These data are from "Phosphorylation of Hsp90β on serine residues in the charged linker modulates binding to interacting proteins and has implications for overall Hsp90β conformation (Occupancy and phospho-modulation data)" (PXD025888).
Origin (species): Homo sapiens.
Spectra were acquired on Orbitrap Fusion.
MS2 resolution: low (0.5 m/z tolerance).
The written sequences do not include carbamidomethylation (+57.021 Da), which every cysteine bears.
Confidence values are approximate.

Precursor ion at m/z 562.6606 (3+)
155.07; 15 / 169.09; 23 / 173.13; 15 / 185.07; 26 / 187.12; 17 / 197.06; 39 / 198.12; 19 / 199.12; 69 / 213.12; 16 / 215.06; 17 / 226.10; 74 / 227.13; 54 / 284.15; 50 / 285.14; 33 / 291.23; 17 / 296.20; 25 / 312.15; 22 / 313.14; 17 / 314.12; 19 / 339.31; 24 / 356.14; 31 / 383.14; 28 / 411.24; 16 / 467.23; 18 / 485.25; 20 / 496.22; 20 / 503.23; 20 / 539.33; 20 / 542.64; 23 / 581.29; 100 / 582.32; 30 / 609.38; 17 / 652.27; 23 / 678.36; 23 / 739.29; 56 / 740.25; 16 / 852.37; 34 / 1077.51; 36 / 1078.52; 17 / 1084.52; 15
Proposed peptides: {"LLSPVVPQISAPQSNK[+8.0142]": "almost certain"}
PTMs: a heavy SILAC label on K16
Molecular formula: C69[13C]6H128N18[15N]2O23
Calculated mass: 1684.9603 Da
Bond coverage: 9 of 15
Protein: Nuclear pore complex protein Nup93 (NUP93, Q8N1F7)
Location: 645-660
Order taken from the database: L1-S3, P7-Q8, P12-Q13, S14-N15
Fragment annotation: 155.07 is y1, 356.14 is y3, 581.29 is y5, 291.23 is y5²⁺, 652.27 is y6, 739.29 is y7, 852.37 is y8, 1077.51 is y10, 539.33 is y10²⁺, 314.12 is b3, 411.24 is b4, 609.38 is b6, 467.23 is y4-NH3, 199.12 is a2, 582.32 is y5 13C, 740.25 is y7 13C, 1078.52 is y10 13C